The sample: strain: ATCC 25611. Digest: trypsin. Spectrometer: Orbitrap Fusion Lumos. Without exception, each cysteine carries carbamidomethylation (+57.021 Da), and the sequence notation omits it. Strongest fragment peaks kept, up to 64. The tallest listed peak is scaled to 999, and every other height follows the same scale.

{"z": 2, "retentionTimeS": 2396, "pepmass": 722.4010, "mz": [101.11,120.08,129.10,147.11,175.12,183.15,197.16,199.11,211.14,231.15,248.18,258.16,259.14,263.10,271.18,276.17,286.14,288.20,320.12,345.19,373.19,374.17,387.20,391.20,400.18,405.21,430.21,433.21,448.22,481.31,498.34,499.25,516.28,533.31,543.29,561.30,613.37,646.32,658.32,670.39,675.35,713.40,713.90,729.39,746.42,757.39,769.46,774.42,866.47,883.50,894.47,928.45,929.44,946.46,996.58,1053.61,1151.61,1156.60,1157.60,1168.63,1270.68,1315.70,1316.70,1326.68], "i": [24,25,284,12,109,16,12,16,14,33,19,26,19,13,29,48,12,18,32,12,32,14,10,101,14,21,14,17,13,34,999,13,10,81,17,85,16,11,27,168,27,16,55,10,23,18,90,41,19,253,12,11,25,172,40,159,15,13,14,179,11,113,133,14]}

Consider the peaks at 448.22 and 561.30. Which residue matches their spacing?
With a residue mass of 113.08, leucine or isoleucine (L/I) matches the gap of 113.08.

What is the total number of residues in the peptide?
It contains 13 residues.

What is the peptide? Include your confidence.
KFDGINVGDPILR, probability 99%

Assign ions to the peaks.
101.11 → a1
120.08 → Imm-F
175.12 → y1
183.15 → int(PI-CO)
211.14 → int(PI)
248.18 → a2
258.16 → b2-H2O
259.14 → b2-NH3
263.10 → int(FD)
271.18 → y2-NH3
276.17 → b2
286.14 → int(DGI)
288.20 → y2
320.12 → int(FDG)
373.19 → b3-H2O
374.17 → b3-NH3
391.20 → b3
400.18 → int(DGIN)
430.21 → b4-H2O
433.21 → int(FDGI)
448.22 → b4
481.31 → y4-NH3
498.34 → y4
533.31 → a5
543.29 → b5-H2O
561.30 → b5
613.37 → y5
658.32 → b6-NH3
670.39 → y6
675.35 → b6
713.40 → precursor-H2O^2+
746.42 → a7
757.39 → b7-NH3
769.46 → y7
774.42 → b7
866.47 → y8-NH3
883.50 → y8
928.45 → b9-H2O
929.44 → b9-NH3
946.46 → b9
996.58 → y9
1053.61 → y10
1151.61 → y11-NH3
1156.60 → b11
1157.60 → b11 isotope
1168.63 → y11
1315.70 → y12
1316.70 → y12 isotope

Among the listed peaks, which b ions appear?
b2, b3, b4, b5, b6, b7, b9 and b11.

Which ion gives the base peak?
The peak at m/z 498.34 is y4: the last 4 residues (PILR), charge 1+.